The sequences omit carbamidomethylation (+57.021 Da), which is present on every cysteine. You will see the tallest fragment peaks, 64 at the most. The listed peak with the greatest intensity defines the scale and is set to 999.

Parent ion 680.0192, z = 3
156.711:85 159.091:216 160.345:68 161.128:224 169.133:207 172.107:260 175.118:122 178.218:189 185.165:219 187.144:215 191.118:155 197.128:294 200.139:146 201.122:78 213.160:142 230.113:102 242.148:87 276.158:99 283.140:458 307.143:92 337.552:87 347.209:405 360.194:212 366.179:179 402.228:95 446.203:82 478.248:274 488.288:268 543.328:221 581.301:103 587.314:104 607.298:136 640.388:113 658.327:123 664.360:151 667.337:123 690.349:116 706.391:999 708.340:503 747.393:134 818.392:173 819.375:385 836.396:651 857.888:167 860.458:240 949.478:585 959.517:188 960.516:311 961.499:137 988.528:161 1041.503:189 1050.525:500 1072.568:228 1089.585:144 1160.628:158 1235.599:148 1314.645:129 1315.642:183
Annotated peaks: none made
Interpretation: no confident match
Precursor neutral mass: 2037.036 Da

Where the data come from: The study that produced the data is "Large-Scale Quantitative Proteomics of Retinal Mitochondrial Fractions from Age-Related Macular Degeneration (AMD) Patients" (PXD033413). Material from Homo sapiens was analysed. The sample: material: retinal pigment epithelium, organelle-enriched fraction; clinical group: early AMD (Minnesota Grading System stage 2). Peptides were produced with trypsin as the protease. Instrument for these spectra: Orbitrap Fusion Lumos.